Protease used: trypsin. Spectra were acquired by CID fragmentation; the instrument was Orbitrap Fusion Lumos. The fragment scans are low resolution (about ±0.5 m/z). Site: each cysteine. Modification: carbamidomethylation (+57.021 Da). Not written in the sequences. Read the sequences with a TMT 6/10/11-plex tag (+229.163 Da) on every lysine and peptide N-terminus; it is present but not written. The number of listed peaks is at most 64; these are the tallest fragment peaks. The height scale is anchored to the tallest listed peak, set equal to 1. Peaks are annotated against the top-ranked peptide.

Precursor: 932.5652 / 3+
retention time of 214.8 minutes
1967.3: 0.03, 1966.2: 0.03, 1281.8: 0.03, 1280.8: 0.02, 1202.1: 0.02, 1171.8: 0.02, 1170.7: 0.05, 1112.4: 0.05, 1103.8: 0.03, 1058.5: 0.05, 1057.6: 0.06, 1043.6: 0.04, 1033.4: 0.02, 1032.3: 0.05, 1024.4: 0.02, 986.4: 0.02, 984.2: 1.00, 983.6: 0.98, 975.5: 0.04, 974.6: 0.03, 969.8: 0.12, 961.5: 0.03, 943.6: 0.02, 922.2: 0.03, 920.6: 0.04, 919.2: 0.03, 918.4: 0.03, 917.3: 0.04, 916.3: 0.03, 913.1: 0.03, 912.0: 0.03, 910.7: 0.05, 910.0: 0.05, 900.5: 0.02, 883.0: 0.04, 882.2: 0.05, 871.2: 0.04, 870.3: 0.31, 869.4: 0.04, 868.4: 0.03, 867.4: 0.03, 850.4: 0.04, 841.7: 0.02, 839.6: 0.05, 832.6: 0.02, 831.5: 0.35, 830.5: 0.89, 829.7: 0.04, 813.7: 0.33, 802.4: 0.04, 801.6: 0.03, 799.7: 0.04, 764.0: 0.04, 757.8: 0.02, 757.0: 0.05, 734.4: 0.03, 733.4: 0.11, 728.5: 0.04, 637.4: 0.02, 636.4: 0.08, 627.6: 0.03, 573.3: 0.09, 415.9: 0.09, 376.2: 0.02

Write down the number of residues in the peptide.
A total of 19 residues.

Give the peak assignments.
376.2	y1
415.9	y5^2
573.3	b3
627.6	b7^2
636.4	y3
637.4	y3 isotope
728.5	b9^2
733.4	y4
734.4	y4 isotope
757.0	b10^2
813.7	b11^2
830.5	y5
831.5	y5 isotope
870.3	b12^2
943.6	y6
974.6	b14-H2O^2
983.6	b14^2
1032.3	b15^2
1043.6	b5
1057.6	y7
1058.5	y7 isotope
1112.4	y16^2
1170.7	y8
1171.8	y8 isotope
1966.2	b14
1967.3	b14 isotope

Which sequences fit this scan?
DLDIKPITTGIINLPPPYK
ID confidence: firm
Other candidates: none found

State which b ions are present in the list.
b3, b5, b7, b9, b10, b11, b12, b14 and b15.

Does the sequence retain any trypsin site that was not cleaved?
Count: 0.

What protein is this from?
Cytochrome P450 2C23 (Cyp2c23, P24470), residues 470 to 488; the same sequence is also encoded elsewhere (other genes: 1).